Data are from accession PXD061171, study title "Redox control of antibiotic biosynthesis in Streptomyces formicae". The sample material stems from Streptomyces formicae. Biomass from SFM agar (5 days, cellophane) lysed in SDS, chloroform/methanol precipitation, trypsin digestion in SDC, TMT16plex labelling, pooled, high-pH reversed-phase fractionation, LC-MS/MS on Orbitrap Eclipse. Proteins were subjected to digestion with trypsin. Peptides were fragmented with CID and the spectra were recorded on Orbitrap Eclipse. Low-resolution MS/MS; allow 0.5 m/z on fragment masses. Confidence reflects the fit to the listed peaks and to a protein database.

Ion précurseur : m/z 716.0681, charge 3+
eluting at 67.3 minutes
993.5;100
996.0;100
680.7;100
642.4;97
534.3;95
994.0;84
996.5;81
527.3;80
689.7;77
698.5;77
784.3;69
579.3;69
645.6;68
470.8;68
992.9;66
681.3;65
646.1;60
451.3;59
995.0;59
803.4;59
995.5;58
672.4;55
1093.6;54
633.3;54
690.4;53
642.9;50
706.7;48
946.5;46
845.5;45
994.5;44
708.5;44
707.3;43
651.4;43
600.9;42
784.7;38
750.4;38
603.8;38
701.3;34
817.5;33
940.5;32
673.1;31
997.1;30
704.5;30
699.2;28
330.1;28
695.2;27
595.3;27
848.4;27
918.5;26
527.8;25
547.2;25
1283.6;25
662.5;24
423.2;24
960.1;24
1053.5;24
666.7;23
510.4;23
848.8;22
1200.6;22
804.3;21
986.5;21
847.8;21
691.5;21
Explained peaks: y1 +K(+304.21) 451.3 | y2 +Q 579.3 | y3 +E 708.5 | y4 +H 845.5 | y4++ 423.2 | y5 +T 946.5 | y6 +F 1093.6 | y6++ 547.2 | y7++ +L 603.8 | y8++ +H 672.4 | y10+++ +LA 510.4 | b5 803.4 | b6 +H 940.5 | b6++ 470.8 | b7 +L 1053.5 | b7++ 527.3 | b8 +F 1200.6 | b8++ 600.9 | b9++ +T 651.4 | b11++ +HE 784.3 | b12++ +Q 848.4 | b9-H2O 1283.6 | y7-NH3++ or y7-H2O++ 595.3 | b5 M+1 804.3
Peptide matches: {"(+304.21)-NAELAHLFTHEQK(+304.21)": "99%"}
PTMs: a TMTpro tag on the N-terminus and a TMTpro tag on K13
Calculated monoisotopic mass: 2145.1828 Da
Precursor error: -0.1 ppm
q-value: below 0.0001
Protein: Dihydrolipoyl dehydrogenase (KY5_0322, A0A291Q0T0)
Organism: Streptomyces formicae
Precursor neutral mass: 2145.182 Da